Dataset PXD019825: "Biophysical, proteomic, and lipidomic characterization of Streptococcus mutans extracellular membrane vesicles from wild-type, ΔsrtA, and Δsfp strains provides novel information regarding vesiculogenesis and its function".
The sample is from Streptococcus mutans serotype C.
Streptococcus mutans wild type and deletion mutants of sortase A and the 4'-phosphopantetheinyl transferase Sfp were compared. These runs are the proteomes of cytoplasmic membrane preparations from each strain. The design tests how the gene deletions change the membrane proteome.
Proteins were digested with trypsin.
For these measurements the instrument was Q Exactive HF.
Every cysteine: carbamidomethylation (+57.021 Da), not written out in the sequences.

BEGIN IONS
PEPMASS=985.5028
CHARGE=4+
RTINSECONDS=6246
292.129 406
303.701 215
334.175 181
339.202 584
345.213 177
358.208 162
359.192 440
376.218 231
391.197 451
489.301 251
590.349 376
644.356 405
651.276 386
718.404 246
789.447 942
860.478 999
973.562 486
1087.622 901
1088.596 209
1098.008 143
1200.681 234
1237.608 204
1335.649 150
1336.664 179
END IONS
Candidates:
1. QYVNYM(ox)NGQLGIHQTYNTATSPLQLNLAAQTIQTK | 0.90
PTMs: oxidation on M6
Elemental formula: C172H272N48O56S
Theoretical neutral mass: 3937.9633 Da
Precursor mass error: +4.8 ppm
Bond coverage: 12 of 34
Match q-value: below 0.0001
Taxon: Streptococcus mutans
Matched peaks:
292.129 → b2
339.202 → int. PLQ
358.208 → y3-H2O
359.192 → y3-NH3
376.218 → y3
391.197 → b3
489.301 → y4
590.349 → y5
651.276 → b5-NH3
718.404 → y6
789.447 → y7
860.478 → y8
973.562 → y9
1087.622 → y10
1088.596 → y20++
1098.008 → b19-H2O++
1200.681 → y11